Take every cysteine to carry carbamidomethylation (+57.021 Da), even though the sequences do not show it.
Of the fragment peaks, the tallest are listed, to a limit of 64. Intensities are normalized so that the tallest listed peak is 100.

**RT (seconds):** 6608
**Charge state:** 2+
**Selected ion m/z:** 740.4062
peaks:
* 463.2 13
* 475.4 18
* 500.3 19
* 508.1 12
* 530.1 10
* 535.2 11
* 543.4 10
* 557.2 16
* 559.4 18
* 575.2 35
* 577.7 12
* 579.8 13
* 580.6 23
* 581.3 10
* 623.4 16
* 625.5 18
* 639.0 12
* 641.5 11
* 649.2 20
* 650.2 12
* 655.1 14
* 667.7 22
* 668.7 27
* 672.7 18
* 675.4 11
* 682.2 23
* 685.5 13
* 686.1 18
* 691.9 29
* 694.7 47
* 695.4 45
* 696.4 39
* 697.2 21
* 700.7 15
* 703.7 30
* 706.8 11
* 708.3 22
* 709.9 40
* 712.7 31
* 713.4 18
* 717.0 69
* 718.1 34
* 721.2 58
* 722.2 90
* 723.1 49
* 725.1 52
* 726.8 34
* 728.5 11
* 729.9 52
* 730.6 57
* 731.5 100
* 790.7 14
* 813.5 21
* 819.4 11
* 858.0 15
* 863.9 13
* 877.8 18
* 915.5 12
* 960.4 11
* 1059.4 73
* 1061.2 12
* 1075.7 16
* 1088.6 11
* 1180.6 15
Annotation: 500.3 [y(4)], 685.5 [y(6)], 813.5 [y(7)], 960.4 [y(8)], 1180.6 [y(10)], 463.2 [b(4)], 731.5 [parent-H2O++]
Candidate peptides:
#1 LGEYGFQNAILVR - long shot, 35%
#2 another sequence or form - likely, 65%
Measured neutral mass: 1478.798 Da

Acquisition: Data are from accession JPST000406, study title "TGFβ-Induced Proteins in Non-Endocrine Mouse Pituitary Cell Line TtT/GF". Derived from Mus musculus. Conditions of this sample: strain: TtT/GF; material: cultured cells; silac mix: vehicle (light) and SB431542 TGFβ receptor I inhibitor (heavy); fraction: fraction 12. Peptides were produced with trypsin as the protease. Instrument | LTQ Orbitrap. Fragment masses are of low resolution, good to about 0.5 m/z.